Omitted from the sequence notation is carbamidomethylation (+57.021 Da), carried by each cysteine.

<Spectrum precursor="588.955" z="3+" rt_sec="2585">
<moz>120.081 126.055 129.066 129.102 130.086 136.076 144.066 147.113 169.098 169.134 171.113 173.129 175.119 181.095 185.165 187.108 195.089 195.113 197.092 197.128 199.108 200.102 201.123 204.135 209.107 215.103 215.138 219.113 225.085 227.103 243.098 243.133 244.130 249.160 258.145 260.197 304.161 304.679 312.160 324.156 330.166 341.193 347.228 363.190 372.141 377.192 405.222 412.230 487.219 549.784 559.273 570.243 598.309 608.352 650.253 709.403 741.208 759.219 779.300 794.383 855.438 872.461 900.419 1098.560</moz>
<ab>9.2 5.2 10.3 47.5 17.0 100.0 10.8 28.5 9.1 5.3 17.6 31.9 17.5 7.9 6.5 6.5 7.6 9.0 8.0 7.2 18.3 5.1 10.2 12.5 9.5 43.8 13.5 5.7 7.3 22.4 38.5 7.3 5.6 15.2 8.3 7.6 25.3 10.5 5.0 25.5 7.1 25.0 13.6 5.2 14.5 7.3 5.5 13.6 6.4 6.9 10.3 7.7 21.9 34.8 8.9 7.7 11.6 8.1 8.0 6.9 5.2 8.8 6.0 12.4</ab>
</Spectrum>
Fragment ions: 147.113 (y1 +K), 204.135 (y2 +G), 341.193 (y3 +H), 412.230 (y4 +A), 608.352 (y6 +PV), 304.679 (y6++), 709.403 (y7 +T), 872.461 (y8 +Y), 1098.560 (y10 +PE), 549.784 (y10++), 598.309 (y11++ +P), 243.098 (b2 +[Acetyl]-AE), 372.141 (b3 +E), 570.243 (b5 +PT), 129.102 (y1-H2O), 130.086 (y1-NH3), 187.108 (y2-NH3), 855.438 (y8-NH3), 225.085 (b2-H2O), 215.103 (a2), 169.134 (int(PV-CO)), 171.113 (int(VA)), 195.089 (int(HG)), 195.113 (int(PP)), 197.128 (int(PV)), 199.108 (int(PT)), 227.103 (int(EP)), 324.156 (int(PPE)), 405.222 (int(PVAH)), 487.219 (int(PPEY)), 136.076 (Imm-Y)
Best hit: [Acetyl]-AEEPTPPEYTPVAHGK (fairly confident, 85%) or something else (doubtful, 15%)
Modifications: acetylation on the N-terminus | Intensity explained: 65% | Bond coverage: 11 of 15 | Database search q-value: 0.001 | Precursor neutral mass: 1763.843 Da

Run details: Sample from Treponema denticola ATCC 35405. Conditions of this sample: strain: ATCC 35405. The enzyme used for digestion was trypsin. The instrument was Q Exactive, and the fragmentation method was HCD.